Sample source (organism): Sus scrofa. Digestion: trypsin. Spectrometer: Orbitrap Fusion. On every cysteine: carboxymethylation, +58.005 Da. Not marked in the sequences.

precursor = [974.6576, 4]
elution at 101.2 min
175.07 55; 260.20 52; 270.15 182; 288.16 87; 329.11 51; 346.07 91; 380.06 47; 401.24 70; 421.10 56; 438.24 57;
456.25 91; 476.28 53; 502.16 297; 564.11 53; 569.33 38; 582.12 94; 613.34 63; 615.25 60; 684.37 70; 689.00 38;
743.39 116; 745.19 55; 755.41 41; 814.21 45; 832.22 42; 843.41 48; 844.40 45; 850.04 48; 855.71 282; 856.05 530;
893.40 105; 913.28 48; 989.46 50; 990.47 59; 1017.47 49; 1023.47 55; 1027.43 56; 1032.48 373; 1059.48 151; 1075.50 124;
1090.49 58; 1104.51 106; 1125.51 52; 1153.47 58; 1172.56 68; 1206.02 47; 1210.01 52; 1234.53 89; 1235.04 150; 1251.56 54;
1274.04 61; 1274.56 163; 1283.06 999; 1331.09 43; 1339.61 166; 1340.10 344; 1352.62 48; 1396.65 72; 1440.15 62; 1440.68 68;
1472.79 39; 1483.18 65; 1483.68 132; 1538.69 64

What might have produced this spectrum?
DSCGCYSVSSILPGCADPWNKGETFSCTAAHSELK 99%

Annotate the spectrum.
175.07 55 a2; 260.20 52 y2; 270.15 182 int. SSI-H2O; 288.16 87 int. SSI; 329.11 51 ?; 346.07 91 b3-H2O; 380.06 47 int. CGC; 401.24 70 int. SSIL; 421.10 56 b4; 438.24 57 ?;
456.25 91 ?; 476.28 53 y4; 502.16 297 int. PGCAD; 564.11 53 b5-H2O; 569.33 38 ?; 582.12 94 b5; 613.34 63 y5; 615.25 60 ?; 684.37 70 y6; 689.00 38 ?;
743.39 116 ?; 745.19 55 b6; 755.41 41 y7; 814.21 45 b7-H2O; 832.22 42 b7; 843.41 48 ?; 844.40 45 ?; 850.04 48 ?; 855.71 282 y23³⁺; 856.05 530 y23³⁺ isotope;
893.40 105 y24³⁺; 913.28 48 b8-H2O; 989.46 50 ?; 990.47 59 ?; 1017.47 49 y9; 1023.47 55 y18-H2O²⁺; 1027.43 56 ?; 1032.48 373 y18²⁺; 1059.48 151 ?; 1075.50 124 ?;
1090.49 58 ?; 1104.51 106 y10; 1125.51 52 y20²⁺; 1153.47 58 ?; 1172.56 68 ?; 1206.02 47 y21²⁺; 1210.01 52 ?; 1234.53 89 y22²⁺; 1235.04 150 y22²⁺ isotope; 1251.56 54 y11;
1274.04 61 y23-H2O²⁺; 1274.56 163 y23-NH3²⁺; 1283.06 999 y23²⁺; 1331.09 43 y24-NH3²⁺; 1339.61 166 y24²⁺; 1340.10 344 y24²⁺ isotope; 1352.62 48 y12; 1396.65 72 ?; 1440.15 62 ?; 1440.68 68 ?;
1472.79 39 ?; 1483.18 65 y27²⁺; 1483.68 132 y27²⁺ isotope; 1538.69 64 y14